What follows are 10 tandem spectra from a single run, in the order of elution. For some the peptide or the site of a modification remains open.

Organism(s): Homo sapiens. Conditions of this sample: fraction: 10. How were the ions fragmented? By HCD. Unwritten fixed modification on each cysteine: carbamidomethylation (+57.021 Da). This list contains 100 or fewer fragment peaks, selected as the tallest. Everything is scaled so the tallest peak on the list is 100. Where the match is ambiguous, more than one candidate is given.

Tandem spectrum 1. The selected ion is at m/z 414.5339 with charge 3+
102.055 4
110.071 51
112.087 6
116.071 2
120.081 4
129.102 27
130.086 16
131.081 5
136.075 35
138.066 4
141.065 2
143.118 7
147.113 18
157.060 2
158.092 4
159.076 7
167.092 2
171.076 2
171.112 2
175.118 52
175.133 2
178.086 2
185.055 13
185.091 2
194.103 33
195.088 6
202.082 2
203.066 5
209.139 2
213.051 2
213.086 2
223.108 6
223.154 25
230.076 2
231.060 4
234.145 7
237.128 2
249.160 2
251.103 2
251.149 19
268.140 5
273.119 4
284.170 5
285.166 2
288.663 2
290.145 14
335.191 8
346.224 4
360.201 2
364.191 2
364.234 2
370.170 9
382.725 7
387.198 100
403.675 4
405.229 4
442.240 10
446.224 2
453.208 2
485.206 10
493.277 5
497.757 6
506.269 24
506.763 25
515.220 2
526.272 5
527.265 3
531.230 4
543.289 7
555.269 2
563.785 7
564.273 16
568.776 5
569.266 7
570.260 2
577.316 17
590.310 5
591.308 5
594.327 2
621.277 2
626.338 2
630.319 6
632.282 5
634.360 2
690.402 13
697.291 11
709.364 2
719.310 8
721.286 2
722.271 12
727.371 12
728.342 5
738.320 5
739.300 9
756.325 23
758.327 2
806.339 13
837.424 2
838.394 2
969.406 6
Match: DN[Deamidated]QRPSGVPDR - 0.60; else DNQ[Deamidated]RPSGVPDR - 0.40
The fragments leave the site open.
Explained peaks (best match): imm. R-NH3 at 112.09 | y1-NH3 at 158.09 | y1 at 175.12 | y3++ at 194.10 | a2 at 203.07 | b2-H2O at 213.05 | b2 at 231.06 | y2-NH3 at 273.12 | y2 at 290.15 | y7++ at 364.19 | y3-NH3 at 370.17 | y3 at 387.20 | y8++ at 442.24 | y9-NH3++ at 497.76 | y9++ at 506.27 | b4 at 515.22 | y5 at 543.29 | y10-NH3++ at 555.27 | y10++ at 563.79 | y6 at 630.32 | y7-H2O at 709.36 | y7 at 727.37 | b7-H2O at 738.32 | b7-NH3 at 739.30 | b7 at 756.33

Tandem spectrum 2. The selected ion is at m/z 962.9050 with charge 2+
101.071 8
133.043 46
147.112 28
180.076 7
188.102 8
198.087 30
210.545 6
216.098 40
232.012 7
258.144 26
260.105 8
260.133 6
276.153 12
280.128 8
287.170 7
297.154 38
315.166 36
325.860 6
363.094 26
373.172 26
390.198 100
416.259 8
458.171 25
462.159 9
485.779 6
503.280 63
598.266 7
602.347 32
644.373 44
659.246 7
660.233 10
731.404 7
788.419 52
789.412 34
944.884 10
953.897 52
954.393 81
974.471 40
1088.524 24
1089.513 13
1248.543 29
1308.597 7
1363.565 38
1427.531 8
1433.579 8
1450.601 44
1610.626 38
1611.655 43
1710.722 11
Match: QSVCSDCNGEGEVINEK - 0.99
Formula: C74H121N23O33S2
Explained intensity: 80%
Explained peaks: a1 at 101.07 | imm. C(cam) at 133.04 | y1 at 147.11 | a2 at 188.10 | b2-H2O at 198.09 | b2 at 216.10 | y2-H2O at 258.14 | int. VC at 260.11 | y2 at 276.15 | a3 at 287.17 | b3-H2O at 297.15 | b3 at 315.17 | int. CSD at 363.09 | y3-NH3 at 373.17 | y3 at 390.20 | b4-NH3 at 458.17 | y4 at 503.28 | y5 at 602.35 | b6-H2O at 659.25 | b6-NH3 at 660.23 | y6 at 731.40 | y7 at 788.42 | p-H2O++ at 953.90 | p-NH3++ at 954.39 | y9 at 974.47 | y10 at 1088.52 | y11 at 1248.54 | y12 at 1363.57 | y13-NH3 at 1433.58 | y13 at 1450.60 | y14 at 1610.63

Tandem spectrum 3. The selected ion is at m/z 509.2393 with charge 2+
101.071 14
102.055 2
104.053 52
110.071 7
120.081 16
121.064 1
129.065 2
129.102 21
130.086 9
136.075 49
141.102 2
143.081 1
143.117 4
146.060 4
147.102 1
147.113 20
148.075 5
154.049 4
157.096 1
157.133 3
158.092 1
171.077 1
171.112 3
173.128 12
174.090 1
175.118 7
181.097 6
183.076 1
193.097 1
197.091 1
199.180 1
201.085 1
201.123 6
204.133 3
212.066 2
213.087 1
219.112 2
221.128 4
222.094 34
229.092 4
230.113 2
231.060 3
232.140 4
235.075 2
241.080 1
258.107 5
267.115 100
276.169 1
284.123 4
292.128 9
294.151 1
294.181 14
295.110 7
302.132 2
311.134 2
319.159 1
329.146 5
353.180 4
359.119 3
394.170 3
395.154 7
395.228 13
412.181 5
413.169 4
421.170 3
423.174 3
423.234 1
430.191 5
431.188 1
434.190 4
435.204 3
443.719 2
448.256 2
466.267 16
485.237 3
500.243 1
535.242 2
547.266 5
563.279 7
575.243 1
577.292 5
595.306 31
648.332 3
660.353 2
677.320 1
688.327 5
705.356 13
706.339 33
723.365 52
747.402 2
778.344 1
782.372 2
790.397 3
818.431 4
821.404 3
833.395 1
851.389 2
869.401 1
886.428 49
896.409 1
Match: MYQEATFK - 0.99
Formula: C46H68N10O14S
Explained intensity: 72%
Explained peaks: imm. Q at 101.07 | imm. E at 102.06 | imm. M at 104.05 | imm. F at 120.08 | y1-H2O at 129.10 | y1-NH3 at 130.09 | imm. Y at 136.08 | y1 at 147.11 | int. EA-H2O at 183.08 | int. EA at 201.09 | int. QE-CO at 230.11 | int. QE at 258.11 | a2 at 267.12 | y2-H2O at 276.17 | int. EAT-H2O at 284.12 | int. YQ at 292.13 | y2 at 294.18 | b2 at 295.11 | int. EAT at 302.13 | int. QEA-H2O at 311.13 | int. QEA at 329.15 | y6-H2O++ at 353.18 | y3 at 395.23 | int. YQE at 421.17 | int. QEAT at 430.19 | y7-NH3++ at 435.20 | y7++ at 443.72 | y4-H2O at 448.26 | y4 at 466.27 | y5-H2O at 577.29 | y5 at 595.31 | y6-H2O at 705.36 | y6-NH3 at 706.34 | y6 at 723.37 | y7-NH3 at 869.40 | y7 at 886.43

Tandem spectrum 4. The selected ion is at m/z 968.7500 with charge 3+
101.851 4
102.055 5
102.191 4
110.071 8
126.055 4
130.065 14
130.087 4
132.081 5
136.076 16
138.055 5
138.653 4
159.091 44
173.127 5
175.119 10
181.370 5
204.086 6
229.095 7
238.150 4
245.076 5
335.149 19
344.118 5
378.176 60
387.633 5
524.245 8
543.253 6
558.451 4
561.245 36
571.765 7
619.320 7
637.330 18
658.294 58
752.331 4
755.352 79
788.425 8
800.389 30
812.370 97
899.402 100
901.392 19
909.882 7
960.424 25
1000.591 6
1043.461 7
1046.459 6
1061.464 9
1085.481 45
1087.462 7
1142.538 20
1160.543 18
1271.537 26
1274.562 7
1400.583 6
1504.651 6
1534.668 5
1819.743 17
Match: IGEHSIYCTVNNDEGEWSGPPPECR as its M+1 isotope - 0.85
Formula: C122H179N35O44S2
Explained intensity: 84%
Explained peaks: imm. E at 102.06 | imm. H at 110.07 | imm. Y at 136.08 | imm. W at 159.09 | y1 at 175.12 | int. NN at 229.10 | int. DE at 245.08 | y2 at 335.15 | int. NND at 344.12 | y6++ at 378.18 | b5 at 524.25 | y9++ at 543.25 | y4 at 561.25 | b10-H2O++ at 571.77 | b6-H2O at 619.32 | b6 at 637.33 | y5 at 658.29 | b13++ at 752.33 | y6 at 755.35 | b7 at 800.39 | y7 at 812.37 | y8 at 899.40 | b16++ at 909.88 | b8 at 960.42 | b9-H2O at 1043.46 | b9 at 1061.46 | y9 at 1085.48 | b10-H2O at 1142.54 | b10 at 1160.54 | y11 at 1271.54 | b11 at 1274.56 | y12 at 1400.58

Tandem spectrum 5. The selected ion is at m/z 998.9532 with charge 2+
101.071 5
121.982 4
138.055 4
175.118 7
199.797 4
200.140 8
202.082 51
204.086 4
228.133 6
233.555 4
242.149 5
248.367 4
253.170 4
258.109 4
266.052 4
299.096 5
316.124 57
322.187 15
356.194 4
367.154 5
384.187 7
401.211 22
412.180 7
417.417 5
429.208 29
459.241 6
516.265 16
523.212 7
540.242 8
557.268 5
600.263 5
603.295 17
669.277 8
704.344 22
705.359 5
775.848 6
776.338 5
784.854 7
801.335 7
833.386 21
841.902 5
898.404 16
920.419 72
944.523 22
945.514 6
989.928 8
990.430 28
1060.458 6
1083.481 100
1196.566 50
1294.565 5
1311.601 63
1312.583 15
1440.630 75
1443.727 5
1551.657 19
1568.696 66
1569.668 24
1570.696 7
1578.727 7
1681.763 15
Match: SNNLQEDIYSETSGHFR - 0.99
Formula: C84H125N25O32
Explained intensity: 84%
Explained peaks: imm. Q at 101.07 | y1 at 175.12 | int. NL-CO at 200.14 | b2 at 202.08 | int. NL at 228.13 | int. LQ at 242.15 | int. QE at 258.11 | b3-NH3 at 299.10 | b3 at 316.12 | y2 at 322.19 | int. NLQ at 356.19 | a4 at 401.21 | b4-NH3 at 412.18 | b4 at 429.21 | y3 at 459.24 | y4 at 516.27 | b5-NH3 at 540.24 | b5 at 557.27 | y5 at 603.30 | b6-NH3 at 669.28 | y6 at 704.34 | y13-H2O++ at 775.85 | y13-NH3++ at 776.34 | y13++ at 784.85 | b7 at 801.34 | y7 at 833.39 | y15++ at 898.40 | y8 at 920.42 | p-NH3++ at 990.43 | b9-NH3 at 1060.46 | y9 at 1083.48 | y10 at 1196.57 | y11-NH3 at 1294.57 | y11 at 1311.60 | y12 at 1440.63 | y13-NH3 at 1551.66 | y13 at 1568.70 | y14 at 1681.76

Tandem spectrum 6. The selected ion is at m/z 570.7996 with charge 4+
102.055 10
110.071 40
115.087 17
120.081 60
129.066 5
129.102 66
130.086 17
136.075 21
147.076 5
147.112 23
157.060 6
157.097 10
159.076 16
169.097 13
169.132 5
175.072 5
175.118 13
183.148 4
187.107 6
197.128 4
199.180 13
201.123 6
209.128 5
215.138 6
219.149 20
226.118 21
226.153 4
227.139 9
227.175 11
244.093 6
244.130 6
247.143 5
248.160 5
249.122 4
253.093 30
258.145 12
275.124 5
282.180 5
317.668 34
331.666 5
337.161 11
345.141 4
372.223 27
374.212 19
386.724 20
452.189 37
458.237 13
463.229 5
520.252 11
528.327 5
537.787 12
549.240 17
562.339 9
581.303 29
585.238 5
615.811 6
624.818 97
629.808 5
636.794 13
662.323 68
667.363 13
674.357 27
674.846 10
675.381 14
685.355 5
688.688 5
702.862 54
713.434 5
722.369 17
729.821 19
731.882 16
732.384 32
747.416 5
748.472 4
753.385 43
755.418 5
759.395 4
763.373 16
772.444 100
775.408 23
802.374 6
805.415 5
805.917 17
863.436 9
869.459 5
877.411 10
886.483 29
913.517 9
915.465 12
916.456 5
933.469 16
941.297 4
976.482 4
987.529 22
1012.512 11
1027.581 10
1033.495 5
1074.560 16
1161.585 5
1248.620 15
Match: AQHDPLLTGVSSSTNPFRPQK - 0.99
Formula: C99H158N30O32
Explained intensity: 69%
Explained peaks: imm. H at 110.07 | imm. F at 120.08 | y1-H2O at 129.10 | y1-NH3 at 130.09 | int. SS-CO at 147.08 | y1 at 147.11 | int. SS-H2O at 157.06 | int. GV at 157.10 | int. TG at 159.08 | int. VS-H2O at 169.10 | int. SS at 175.07 | int. VS at 187.11 | int. LT-H2O at 197.13 | int. LL-CO at 199.18 | int. LT at 215.14 | int. PQ at 226.12 | int. LL at 227.18 | int. GVS at 244.13 | int. HD at 253.09 | y2-NH3 at 258.15 | b5++ at 275.12 | b6++ at 331.67 | b3 at 337.16 | y3 at 372.22 | y6++ at 386.72 | b4 at 452.19 | b9-H2O++ at 458.24 | int. HDPL at 463.23 | y4 at 528.33 | y9++ at 537.79 | b5 at 549.24 | y10++ at 581.30 | y11-H2O++ at 615.81 | y11++ at 624.82 | b6 at 662.32 | y12++ at 674.36 | y13++ at 702.86 | a7 at 747.42 | y14++ at 753.39 | y6-NH3 at 755.42 | y6 at 772.44 | b7 at 775.41 | y7-NH3 at 869.46 | y7 at 886.48 | b9-H2O at 915.47 | b9-NH3 at 916.46 | b9 at 933.47 | y8 at 987.53 | y9 at 1074.56 | y10 at 1161.59 | y11 at 1248.62

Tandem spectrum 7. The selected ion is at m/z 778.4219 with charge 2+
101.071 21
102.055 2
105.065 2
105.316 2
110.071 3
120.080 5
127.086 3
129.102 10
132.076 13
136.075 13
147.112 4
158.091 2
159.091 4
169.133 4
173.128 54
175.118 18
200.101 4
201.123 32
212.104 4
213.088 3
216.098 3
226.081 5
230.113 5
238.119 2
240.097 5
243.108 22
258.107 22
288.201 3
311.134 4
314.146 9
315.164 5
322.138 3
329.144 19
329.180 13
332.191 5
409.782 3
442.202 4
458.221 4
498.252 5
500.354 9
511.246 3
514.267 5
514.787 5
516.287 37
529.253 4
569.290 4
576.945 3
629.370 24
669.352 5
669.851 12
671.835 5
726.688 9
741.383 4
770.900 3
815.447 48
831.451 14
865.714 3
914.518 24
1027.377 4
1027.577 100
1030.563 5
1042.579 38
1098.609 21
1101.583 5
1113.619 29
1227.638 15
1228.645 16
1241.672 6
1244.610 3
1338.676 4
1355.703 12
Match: TVNQAQVWIGGNLR - 0.99
Formula: C68H110N22O20
Explained intensity: 51%
Explained peaks: imm. Q at 101.07 | y1-NH3 at 158.09 | imm. W at 159.09 | a2 at 173.13 | y1 at 175.12 | int. QA at 200.10 | b2 at 201.12 | int. NQ at 243.11 | y2 at 288.20 | int. NQA at 314.15 | b3 at 315.16 | int. NQAQ at 442.20 | b5 at 514.27 | y5 at 516.29 | y6 at 629.37 | y12-NH3++ at 669.85 | b7 at 741.38 | y7 at 815.45 | y8 at 914.52 | y9 at 1042.58 | y10 at 1113.62 | y11 at 1241.67 | y12-NH3 at 1338.68 | y12 at 1355.70

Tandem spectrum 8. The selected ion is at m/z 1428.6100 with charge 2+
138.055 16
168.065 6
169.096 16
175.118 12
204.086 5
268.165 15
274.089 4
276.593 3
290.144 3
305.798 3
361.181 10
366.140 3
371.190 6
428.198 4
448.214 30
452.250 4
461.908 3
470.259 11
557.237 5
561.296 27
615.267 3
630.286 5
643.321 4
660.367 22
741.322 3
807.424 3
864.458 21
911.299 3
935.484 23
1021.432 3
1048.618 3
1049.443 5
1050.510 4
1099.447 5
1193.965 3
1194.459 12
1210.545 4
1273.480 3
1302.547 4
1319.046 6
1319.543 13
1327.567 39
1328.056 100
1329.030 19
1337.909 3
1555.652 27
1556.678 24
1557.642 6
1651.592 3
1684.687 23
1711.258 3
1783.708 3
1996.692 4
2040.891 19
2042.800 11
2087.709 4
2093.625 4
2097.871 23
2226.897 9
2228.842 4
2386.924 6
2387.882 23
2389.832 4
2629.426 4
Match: TTPAVCEGPCVEGCQCDAGFVLSADR - 0.99
Formula: C115H182N34O43S4
Explained intensity: 57%
Explained peaks: int. PA at 169.10 | y1 at 175.12 | int. PAV at 268.17 | y2 at 290.14 | y3 at 361.18 | b4 at 371.19 | y4 at 448.21 | b5-H2O at 452.25 | b5 at 470.26 | int. PAVCE at 557.24 | y5 at 561.30 | b6 at 630.29 | y6 at 660.37 | b7-H2O at 741.32 | y7 at 807.42 | y8 at 864.46 | y9 at 935.48 | y19++ at 1049.44 | y10 at 1050.51 | y21++ at 1193.97 | y11 at 1210.55 | y24-NH3++ at 1319.05 | y24-NH3++ iso1 at 1319.54 | y24++ at 1327.57 | y14 at 1555.65 | y15 at 1684.69 | y18 at 2040.89 | y19 at 2097.87 | y20 at 2226.90 | y21 at 2386.92

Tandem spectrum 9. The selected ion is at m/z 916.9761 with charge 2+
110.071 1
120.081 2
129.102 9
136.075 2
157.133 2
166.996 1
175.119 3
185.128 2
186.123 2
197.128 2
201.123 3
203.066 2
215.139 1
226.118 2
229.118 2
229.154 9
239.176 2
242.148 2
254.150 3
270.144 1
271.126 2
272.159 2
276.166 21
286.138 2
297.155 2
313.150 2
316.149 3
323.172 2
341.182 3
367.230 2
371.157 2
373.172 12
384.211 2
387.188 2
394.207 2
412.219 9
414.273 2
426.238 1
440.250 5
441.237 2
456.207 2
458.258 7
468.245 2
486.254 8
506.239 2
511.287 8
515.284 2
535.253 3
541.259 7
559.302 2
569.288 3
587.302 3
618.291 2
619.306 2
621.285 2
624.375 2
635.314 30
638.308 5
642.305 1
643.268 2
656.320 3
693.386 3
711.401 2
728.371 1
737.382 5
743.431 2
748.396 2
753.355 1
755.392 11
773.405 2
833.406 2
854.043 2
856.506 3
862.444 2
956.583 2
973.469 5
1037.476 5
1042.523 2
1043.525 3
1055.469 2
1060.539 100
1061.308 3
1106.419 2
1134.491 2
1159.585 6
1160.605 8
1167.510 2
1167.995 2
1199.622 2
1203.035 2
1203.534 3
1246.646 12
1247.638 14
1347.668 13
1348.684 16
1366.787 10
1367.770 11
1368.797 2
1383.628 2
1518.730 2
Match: SDLGLTSVPTNIPFDTR - 0.99
Formula: C80H129N21O28
Explained intensity: 52%
Explained peaks: imm. F at 120.08 | y1 at 175.12 | int. VP at 197.13 | int. DL-CO at 201.12 | b2 at 203.07 | int. LT at 215.14 | int. DL at 229.12 | int. GLT-H2O at 254.15 | int. GLT at 272.16 | y2 at 276.17 | int. DLG at 286.14 | int. PTN at 313.15 | b3 at 316.15 | b4 at 373.17 | int. VPTN at 412.22 | a5 at 458.26 | b5-H2O at 468.25 | b5 at 486.25 | b6-H2O at 569.29 | b6 at 587.30 | y5-NH3 at 618.29 | y5 at 635.31 | b7-H2O at 656.32 | y6 at 748.40 | b8-H2O at 755.39 | b8 at 773.41 | y7 at 862.44 | y9-H2O at 1042.52 | y9-NH3 at 1043.53 | y9 at 1060.54 | y11 at 1246.65

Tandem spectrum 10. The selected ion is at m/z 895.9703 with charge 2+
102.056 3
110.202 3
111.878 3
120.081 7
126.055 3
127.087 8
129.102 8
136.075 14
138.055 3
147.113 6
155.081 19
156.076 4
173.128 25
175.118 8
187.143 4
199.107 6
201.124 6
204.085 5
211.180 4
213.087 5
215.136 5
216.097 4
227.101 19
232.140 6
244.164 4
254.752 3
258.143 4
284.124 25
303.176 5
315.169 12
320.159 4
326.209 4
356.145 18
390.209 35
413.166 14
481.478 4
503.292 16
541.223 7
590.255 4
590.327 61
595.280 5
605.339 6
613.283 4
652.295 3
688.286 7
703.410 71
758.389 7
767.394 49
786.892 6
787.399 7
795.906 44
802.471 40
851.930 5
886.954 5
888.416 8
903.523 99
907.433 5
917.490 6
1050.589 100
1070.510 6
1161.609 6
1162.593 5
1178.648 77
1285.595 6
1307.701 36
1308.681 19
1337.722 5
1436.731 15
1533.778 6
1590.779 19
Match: SLGPEEQFTVLSLSAGR - 0.99
Formula: C78H127N21O27
Explained intensity: 81%
Explained peaks: imm. E at 102.06 | imm. F at 120.08 | int. GP-CO at 127.09 | int. GP at 155.08 | a2 at 173.13 | y1 at 175.12 | int. PE-CO at 199.11 | b2 at 201.12 | int. SAG at 216.10 | int. PE at 227.10 | y2 at 232.14 | b3 at 258.14 | int. GPE at 284.12 | y3 at 303.18 | int. PEE at 356.15 | y4 at 390.21 | int. GPEE at 413.17 | y5 at 503.29 | y6 at 590.33 | b6 at 613.28 | y7 at 703.41 | y14-H2O++ at 758.39 | y14++ at 767.39 | y15-H2O++ at 786.89 | y15-NH3++ at 787.40 | y15++ at 795.91 | y8 at 802.47 | p-H2O++ at 886.95 | b8 at 888.42 | y9 at 903.52 | y10 at 1050.59 | b10-H2O at 1070.51 | y11-NH3 at 1161.61 | y11 at 1178.65 | y12 at 1307.70 | y13 at 1436.73 | y14 at 1533.78